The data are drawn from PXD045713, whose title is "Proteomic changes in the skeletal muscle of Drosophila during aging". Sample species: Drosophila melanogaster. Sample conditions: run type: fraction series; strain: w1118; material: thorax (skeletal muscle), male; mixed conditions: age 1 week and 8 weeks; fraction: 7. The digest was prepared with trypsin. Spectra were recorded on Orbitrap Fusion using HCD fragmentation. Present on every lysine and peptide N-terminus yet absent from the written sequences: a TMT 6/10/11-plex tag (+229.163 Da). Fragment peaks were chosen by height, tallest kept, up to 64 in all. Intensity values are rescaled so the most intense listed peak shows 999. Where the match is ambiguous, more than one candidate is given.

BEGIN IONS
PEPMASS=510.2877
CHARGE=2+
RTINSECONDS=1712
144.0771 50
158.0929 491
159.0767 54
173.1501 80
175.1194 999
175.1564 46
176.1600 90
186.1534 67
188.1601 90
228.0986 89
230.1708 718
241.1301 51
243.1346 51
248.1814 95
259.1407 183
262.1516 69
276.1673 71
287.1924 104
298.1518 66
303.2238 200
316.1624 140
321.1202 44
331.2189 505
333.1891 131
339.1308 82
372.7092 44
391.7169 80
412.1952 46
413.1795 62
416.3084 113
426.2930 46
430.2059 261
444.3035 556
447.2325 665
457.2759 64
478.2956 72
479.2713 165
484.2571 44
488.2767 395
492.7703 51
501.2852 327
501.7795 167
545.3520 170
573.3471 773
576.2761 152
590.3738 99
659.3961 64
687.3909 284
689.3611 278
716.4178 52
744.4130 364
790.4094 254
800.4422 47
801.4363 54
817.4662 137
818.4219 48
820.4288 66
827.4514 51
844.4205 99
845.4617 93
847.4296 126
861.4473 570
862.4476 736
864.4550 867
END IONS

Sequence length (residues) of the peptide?
7 amino acid residues.

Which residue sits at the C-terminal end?
Arginine, written R.

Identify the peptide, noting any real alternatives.
TLENGTR (confidence 99%)

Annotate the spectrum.
158.09 -> y1-17 | 159.08 -> internal GT | 175.12 -> y1 | 230.17 -> tag ion | 243.13 -> internal LE | 259.14 -> y2-17 | 276.17 -> y2 | 303.22 -> a1 | 316.16 -> y3-17 | 331.22 -> b1 | 333.19 -> y3 | 416.31 -> a2 | 426.29 -> b2-18 | 430.21 -> y4-17 | 444.30 -> b2 | 447.23 -> y4 | 501.29 -> precursor-18^2 | 501.78 -> precursor-17^2 | 545.35 -> a3 | 573.35 -> b3 | 576.28 -> y5 | 659.40 -> a4 | 687.39 -> b4 | 689.36 -> y6 | 716.42 -> a5 | 744.41 -> b5 | 817.47 -> a6 | 827.45 -> b6-18 | 845.46 -> b6

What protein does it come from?
UTP--glucose-1-phosphate uridylyltransferase (Ugp, Q9VSW1), residues 369 to 375; the same sequence is also encoded elsewhere (other genes: 1).

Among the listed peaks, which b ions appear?
b1, b2, b3, b4, b5 and b6.

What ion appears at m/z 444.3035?
The signal at m/z 444.3035 corresponds to b2, namely the first 2 residues (TL), charge 1+.

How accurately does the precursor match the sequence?
The calculated value is m/z 510.2878, and the resulting error is -0.2 ppm.